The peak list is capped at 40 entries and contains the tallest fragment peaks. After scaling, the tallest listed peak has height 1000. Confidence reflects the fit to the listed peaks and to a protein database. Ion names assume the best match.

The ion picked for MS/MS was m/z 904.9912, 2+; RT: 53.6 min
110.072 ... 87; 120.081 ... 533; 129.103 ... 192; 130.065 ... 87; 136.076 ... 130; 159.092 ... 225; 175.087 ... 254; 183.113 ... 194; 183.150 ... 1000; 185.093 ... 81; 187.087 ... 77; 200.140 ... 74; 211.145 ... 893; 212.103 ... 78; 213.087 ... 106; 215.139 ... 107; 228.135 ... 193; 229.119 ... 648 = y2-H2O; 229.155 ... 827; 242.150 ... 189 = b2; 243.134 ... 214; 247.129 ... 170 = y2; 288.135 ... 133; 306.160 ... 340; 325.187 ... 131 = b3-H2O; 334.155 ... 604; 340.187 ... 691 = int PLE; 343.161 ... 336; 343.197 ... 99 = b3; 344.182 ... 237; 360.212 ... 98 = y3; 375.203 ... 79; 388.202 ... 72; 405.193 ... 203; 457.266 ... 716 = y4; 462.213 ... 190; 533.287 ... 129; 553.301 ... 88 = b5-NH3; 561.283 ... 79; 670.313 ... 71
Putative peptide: LQTINLADQGGQIPLEV (0.90)
Theoretical neutral mass: 1807.9680 Da; Mass error: -0.1 ppm; Cleavages seen: 5 of 16; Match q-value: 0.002; Cleavage: one end was not made by the enzyme

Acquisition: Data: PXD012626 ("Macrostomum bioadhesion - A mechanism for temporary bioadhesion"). Species of origin: Macrostomum lignano. Proteins were subjected to digestion with trypsin. Data were collected with HCD fragmentation on Q Exactive.